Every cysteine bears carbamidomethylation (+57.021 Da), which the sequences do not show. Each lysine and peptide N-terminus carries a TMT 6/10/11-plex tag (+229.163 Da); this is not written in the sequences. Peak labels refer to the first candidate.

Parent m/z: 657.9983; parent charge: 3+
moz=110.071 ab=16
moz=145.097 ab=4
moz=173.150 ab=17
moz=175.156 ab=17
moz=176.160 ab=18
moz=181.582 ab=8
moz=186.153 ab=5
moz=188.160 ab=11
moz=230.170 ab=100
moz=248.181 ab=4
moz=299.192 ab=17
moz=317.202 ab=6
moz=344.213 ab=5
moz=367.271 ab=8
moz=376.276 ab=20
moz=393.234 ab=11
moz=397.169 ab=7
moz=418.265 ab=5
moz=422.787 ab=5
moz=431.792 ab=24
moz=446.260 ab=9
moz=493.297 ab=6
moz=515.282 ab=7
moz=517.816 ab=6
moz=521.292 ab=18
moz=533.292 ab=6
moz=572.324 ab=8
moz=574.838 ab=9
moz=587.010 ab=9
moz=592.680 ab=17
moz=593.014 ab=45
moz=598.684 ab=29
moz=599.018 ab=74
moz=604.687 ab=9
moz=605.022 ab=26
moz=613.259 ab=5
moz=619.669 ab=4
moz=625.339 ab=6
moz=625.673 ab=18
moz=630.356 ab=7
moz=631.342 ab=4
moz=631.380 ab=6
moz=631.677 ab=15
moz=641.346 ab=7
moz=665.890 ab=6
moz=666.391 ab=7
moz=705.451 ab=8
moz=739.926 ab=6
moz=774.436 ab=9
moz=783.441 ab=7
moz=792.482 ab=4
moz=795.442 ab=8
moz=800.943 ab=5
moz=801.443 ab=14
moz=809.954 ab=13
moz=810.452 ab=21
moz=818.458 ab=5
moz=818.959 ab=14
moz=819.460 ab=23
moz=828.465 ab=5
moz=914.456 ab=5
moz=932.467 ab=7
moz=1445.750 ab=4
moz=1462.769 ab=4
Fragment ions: 376.276: y1; 367.271: y2++; 431.792: y3++; 517.816: y5++; 574.838: y6++; 631.380: y7++; 397.169: b1; 422.787: y3-H2O++; 665.890: y8-H3PO4++; 446.260: b2-H3PO4; 613.259: b3-H3PO4; 625.339: precursor-H3PO4+++; 230.170: whole tag; 666.391: y8-H3PO4++ M+1
Possible peptides:
* S[Phospho]FS[Phospho]INGDEKK 0.90
Modified residues: phosphorylation on S1 and phosphorylation on S3
Chemical formula: C72[13C]12H139N16[15N]3O30P2
Error: +0.3 ppm
Explained intensity: 26%
Backbone bonds with an ion: 7 of 9
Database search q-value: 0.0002
Protein match: Rhomboid-like protease (PF3D7_0506900, Q8I433)
Taxon: Plasmodium falciparum
Measured neutral mass: 1970.973 Da

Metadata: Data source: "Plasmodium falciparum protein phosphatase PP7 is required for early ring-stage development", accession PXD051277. The sample originates from Plasmodium falciparum 3D7. Recorded for this sample: strain: 3D7 DiCre PP7-HA:loxP; material: schizonts (saponin-lysed parasite pellet); medium: RPMI 1640 with Albumax II in human erythrocytes; extract: SMOAC phosphopeptide enrichment, basic reversed-phase fractionation; tmt channels: vehicle (DMSO) vs rapamycin-induced PP7 disruption, 5 each; fraction: fraction 4. Enzymatic digestion was performed using trypsin. Instrument: Orbitrap Eclipse, HCD.